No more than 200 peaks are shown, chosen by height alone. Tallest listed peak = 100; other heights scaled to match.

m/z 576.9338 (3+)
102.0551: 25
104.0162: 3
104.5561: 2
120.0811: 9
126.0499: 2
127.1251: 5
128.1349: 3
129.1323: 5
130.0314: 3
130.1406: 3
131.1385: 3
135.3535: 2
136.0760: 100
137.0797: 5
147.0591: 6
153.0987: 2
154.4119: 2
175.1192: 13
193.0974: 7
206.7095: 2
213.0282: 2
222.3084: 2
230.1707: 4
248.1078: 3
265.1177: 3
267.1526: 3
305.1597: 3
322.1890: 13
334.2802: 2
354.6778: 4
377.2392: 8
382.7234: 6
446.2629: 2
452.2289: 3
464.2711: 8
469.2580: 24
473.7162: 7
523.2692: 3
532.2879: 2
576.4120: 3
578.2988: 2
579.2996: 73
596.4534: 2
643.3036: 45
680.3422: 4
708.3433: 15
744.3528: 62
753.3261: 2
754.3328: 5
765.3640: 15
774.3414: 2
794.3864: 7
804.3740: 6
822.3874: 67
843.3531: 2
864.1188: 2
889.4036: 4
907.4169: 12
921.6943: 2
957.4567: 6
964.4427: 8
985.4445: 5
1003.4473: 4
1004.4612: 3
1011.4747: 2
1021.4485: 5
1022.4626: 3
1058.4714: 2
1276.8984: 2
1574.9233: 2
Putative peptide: (tmt)-FSDEGGYTC(pam)FFR [confident, 99%]
PTMs: a TMT 6/10/11-plex tag on the N-terminus and propionamide on C9
Calculated mass: 1727.7816 Da
Mass error: -1.2 ppm
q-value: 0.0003
Protein: Myelin-oligodendrocyte glycoprotein (Mog, Q61885)
Position in protein: 118-129
Order not fixed by the main ion series: none
Matched peaks:
102.0551: immonium E
120.0811: immonium F
127.1251: reporter
128.1349: reporter
129.1323: reporter
130.1406: reporter
131.1385: reporter
136.0760: immonium Y
137.0797: immonium Y 13C
175.1192: y1
230.1707: whole tag
265.1177: int. YT
305.1597: y2-17
322.1890: y2
377.2392: b1
446.2629: b2-18
452.2289: y3-17
464.2711: b2
469.2580: y3
473.7162: y7-18^2
579.2996: b3
643.3036: y4
708.3433: b4
744.3528: y5
765.3640: b5
794.3864: a6
804.3740: b6-18
822.3874: b6
889.4036: y6-18
907.4169: y6
957.4567: a7
964.4427: y7
985.4445: b7
1003.4473: y8-18

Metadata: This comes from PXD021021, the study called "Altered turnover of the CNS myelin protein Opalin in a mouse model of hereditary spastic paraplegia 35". Origin (species): Mus musculus. Sample conditions: material: brain myelin; mixed conditions: wild type and FA2H knockout at 6, 13 and 17 months. The peptides come from proteins digested with trypsin. The instrument in this experiment was LTQ Orbitrap Velos. Charge deconvolution was applied to those fragments whose charge was readable.